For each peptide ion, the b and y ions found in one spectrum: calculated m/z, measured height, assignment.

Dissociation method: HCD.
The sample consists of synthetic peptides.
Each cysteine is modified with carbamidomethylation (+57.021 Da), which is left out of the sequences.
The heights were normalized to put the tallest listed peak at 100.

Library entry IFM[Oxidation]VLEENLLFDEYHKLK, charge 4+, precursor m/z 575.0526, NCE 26
147.113 10 y1
260.197 7 y2
261.160 10 b2
388.292 2 y3
398.217 2 y9+++
408.195 24 b3
466.745 10 y7++
507.264 35 b4
525.351 2 y4
540.280 86 y8++
596.822 100 y9++
597.649 2 y14+++
620.348 15 b5
653.364 32 y10++
688.414 7 y5
710.385 20 y11++
749.390 16 b6
774.906 12 y12++
817.457 7 y6
839.428 13 y13++
878.433 7 b7
895.970 3 y14++
932.484 12 y7
992.476 16 b8
1079.552 9 y8
1105.560 3 b9

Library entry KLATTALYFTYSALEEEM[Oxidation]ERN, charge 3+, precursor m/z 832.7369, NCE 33
133.061 66 y1
242.186 15 b2
289.162 29 y2
418.204 37 y3
431.755 17 b8++
555.813 16 b10++
565.240 36 y4
586.356 28 b6
694.282 44 y5
699.440 80 b7
823.325 61 y6
862.503 100 b8
952.368 85 y7
1009.572 59 b9
1065.452 52 y8
1110.619 45 b10
1136.489 26 y9
1223.521 17 y10

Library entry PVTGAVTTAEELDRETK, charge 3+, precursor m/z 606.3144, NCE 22
147.113 2 y1
197.128 26 b2
248.160 4 y2
267.156 4 y4++
298.176 6 b3
355.198 1 b4
426.235 2 b5
445.733 1 y7++
510.254 1 y8++
525.303 1 b6
533.304 2 y4
596.296 1 y10++
646.820 3 y11++
696.354 4 y12++
720.870 1 b14++
731.873 2 y13++
760.384 13 y14++
761.415 3 y6
785.391 5 b15++
810.907 100 y15++
835.915 1 b16++
860.442 13 y16++

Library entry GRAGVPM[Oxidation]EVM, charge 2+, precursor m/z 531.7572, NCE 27
150.058 22 y1
214.130 1 b2
249.127 18 y2
269.658 8 b6++
342.188 1 b4
343.176 30 b7++
378.169 2 y3
407.697 79 b8++
441.257 100 b5
457.232 41 b9++
538.310 3 b6
622.258 27 y5
685.345 25 b7
814.388 94 b8
913.456 21 b9

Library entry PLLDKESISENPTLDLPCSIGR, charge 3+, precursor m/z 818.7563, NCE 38
175.119 21 y1
211.144 40 b2
232.140 9 y2
324.228 7 b3
345.174 16 y6++
345.224 3 y3
432.257 8 y4
439.255 15 b4
567.350 7 b5
592.287 11 y5
613.817 4 b11++
689.340 100 y6
696.393 6 b6
783.425 13 b7
802.424 57 y7
896.509 10 b8
917.451 45 y8
1030.535 25 y9
1112.583 5 b10
1131.583 13 y10
1226.626 7 b11
1228.635 20 y11

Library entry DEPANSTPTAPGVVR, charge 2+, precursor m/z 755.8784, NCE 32
175.119 5 y1
245.077 8 b2
274.187 3 y2
342.130 6 b3
373.256 1 y3
398.737 3 y8++
413.167 3 b4
430.277 1 y4
449.261 1 y9++
527.210 2 b5
527.330 22 y5
598.367 5 y6
614.242 2 b6
633.844 11 y13++
699.415 4 y7
715.289 1 b7
796.468 100 y8
897.515 17 y9
984.547 17 y10
1098.590 14 y11
1169.627 5 y12
1266.680 2 y13

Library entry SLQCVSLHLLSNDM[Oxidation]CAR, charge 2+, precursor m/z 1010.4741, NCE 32
175.119 56 y1
201.123 14 b2
329.182 20 b3
489.213 30 b4
553.222 15 y4
869.324 40 y7
910.416 14 y15++
925.456 19 b8
982.408 100 y8
1038.540 16 b9
1095.492 39 y9
1151.624 17 b10
1232.551 30 y10
1345.635 15 y11
1432.667 38 y12
1467.726 25 b13

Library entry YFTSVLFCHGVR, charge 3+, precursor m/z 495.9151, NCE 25
175.119 3 y1
311.139 16 b2
314.653 1 y5++
331.209 5 y3
388.187 5 y6++
412.187 3 b3
444.729 15 y7++
468.268 5 y4
494.263 14 y8++
537.779 22 y9++
588.303 100 y10++
628.298 9 y5
661.837 26 y11++
775.367 18 y6
888.451 14 y7
987.519 3 y8
1074.551 1 y9

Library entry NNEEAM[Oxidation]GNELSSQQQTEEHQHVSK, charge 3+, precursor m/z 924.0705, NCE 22
229.093 40 b2
234.145 7 y2
358.136 25 b3
487.178 34 b4
558.215 20 b5
705.251 8 b6
783.369 8 y13++
826.885 25 y14++
883.427 22 y15++
947.948 25 y16++
1004.970 8 y17++
1033.480 82 y18++
1106.998 77 y19++
1142.517 99 y20++
1207.038 100 y21++
1271.559 47 y22++

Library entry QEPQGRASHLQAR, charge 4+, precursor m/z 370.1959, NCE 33
175.119 31 y1
244.153 5 y4++
246.156 25 y2
258.108 4 b2
312.682 9 y5++
332.521 10 y9+++
356.198 11 y6++
374.215 84 y3
375.207 22 y10+++
391.717 2 y7++
407.558 64 y11+++
487.299 61 y4
498.278 48 y9++
562.308 100 y10++
610.834 8 y11++
624.358 6 y5
711.390 4 y6
782.427 5 y7

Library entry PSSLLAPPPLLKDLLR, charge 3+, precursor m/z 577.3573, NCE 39
175.119 13 y1
185.092 18 b2
272.124 26 b3
288.203 2 y2
322.708 1 y5++
379.250 2 y6++
385.208 17 b4
401.287 27 y3
435.792 3 y7++
484.319 35 y8++
498.292 10 b5
516.314 14 y4
532.845 100 y9++
569.329 25 b6
581.371 54 y10++
616.890 5 y11++
644.409 18 y5
666.382 6 b7
757.493 17 y6
870.577 9 y7
967.630 51 y8
1064.683 42 y9
1161.735 29 y10
1232.772 5 y11
1345.857 1 y12

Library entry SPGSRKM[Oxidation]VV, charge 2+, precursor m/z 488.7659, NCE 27
118.086 6 y1
185.092 26 b2
380.692 27 b7++
396.723 27 y7++
430.226 90 b8++
445.250 100 y8++
613.342 21 b6
735.418 11 y6
760.377 17 b7
792.440 50 y7